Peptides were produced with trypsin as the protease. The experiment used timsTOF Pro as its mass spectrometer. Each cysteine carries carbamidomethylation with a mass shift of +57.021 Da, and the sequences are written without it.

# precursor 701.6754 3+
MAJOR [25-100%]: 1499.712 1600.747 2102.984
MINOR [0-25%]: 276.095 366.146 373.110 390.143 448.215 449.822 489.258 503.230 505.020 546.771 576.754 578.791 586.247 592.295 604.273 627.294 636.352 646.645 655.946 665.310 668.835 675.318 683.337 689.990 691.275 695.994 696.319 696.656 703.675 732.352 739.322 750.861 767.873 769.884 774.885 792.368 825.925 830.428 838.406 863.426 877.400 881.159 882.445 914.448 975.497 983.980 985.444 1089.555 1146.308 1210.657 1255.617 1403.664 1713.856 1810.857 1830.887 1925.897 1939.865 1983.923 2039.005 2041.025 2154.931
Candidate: M[+15.9949]QNLTPEGQHLVTTM[+15.9949]SQR - 90%
Modifications: oxidation on M1 and oxidation on M15
Molecular formula: C85H143N27O31S2
Precursor error: +7.6 ppm
Backbone bonds with an ion: 6 of 17
Residues whose order the peaks leave open: M1-Q2, P6-H10, V12-R18
Explained peaks: y7 at 838.406, y13 at 1499.712, y14 at 1600.747, y15 at 1713.856, y16^2 at 914.448, b3 at 390.143, b4 at 503.230, b5 at 604.273, b10^2 at 576.754, y11-H2O at 1255.617, y14-NH3^2 at 792.368, y16-NH3 at 1810.857, y16-CH4SO^2 at 882.445, b14-H2O^2 at 774.885, precursor-NH3^3 at 695.994, precursor at 2102.984